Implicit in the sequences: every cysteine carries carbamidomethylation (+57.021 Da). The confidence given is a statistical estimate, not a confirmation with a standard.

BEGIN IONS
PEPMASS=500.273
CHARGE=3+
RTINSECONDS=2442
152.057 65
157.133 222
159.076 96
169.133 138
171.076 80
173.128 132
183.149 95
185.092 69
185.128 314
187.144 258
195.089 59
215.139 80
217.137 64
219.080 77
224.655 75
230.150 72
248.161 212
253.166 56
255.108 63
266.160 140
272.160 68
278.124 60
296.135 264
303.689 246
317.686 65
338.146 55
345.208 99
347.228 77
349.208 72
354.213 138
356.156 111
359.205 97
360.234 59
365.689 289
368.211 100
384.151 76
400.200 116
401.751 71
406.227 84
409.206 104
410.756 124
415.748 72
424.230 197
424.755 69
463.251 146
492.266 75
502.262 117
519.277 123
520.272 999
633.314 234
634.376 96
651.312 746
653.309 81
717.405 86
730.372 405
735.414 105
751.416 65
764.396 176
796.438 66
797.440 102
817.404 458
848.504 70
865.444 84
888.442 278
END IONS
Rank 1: TGHKPITLMGGGTTK
Posterior probability: 0.99
Chemical formula: C64H111N19O20S
Explained intensity: 47%
Cleavages seen: 11 of 14
From protein: Tyrosine--tRNA ligase (tyrS, Q5LQK5)
Residues: 67-81
Species: Ruegeria pomeroyi
Observed mass: 1497.797 Da
Identified fragments:
- y2, 248.16
- y3, 349.21
- y4, 406.23
- y5, 463.25
- y6, 520.27
- y7, 651.31
- y8, 764.40
- y9, 865.44
- b2, 159.08
- b3, 296.14
- b4, 424.23
- b6^2, 317.69
- b7, 735.41
- b7^2, 368.21
- b8, 848.50
- b8^2, 424.76
- y2-H2O, 230.15
- y6-H2O, 502.26
- b3-H2O, 278.12
- b7-H2O, 717.41
- b7-H2O^2, 359.21
- b8-H2O^2, 415.75
- int(IT-CO), 187.14
- int(GH), 195.09
- int(IT), 215.14
- int(HK), 266.16
Probably mixed in: IASPNGDSIK [z=2] - b2 185.13, b3 272.16, y3 347.23, y5 519.28, y7 730.37, y8 817.40, y9 888.44

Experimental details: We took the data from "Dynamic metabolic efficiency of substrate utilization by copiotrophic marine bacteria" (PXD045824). The study's record names Alteromonas macleodii and Ruegeria pomeroyi DSS-3. Sample conditions: strain: DSS-3; material: cells; medium: glucose + acetate. Proteins were cut into peptides with trypsin. The instrument used was Orbitrap Fusion.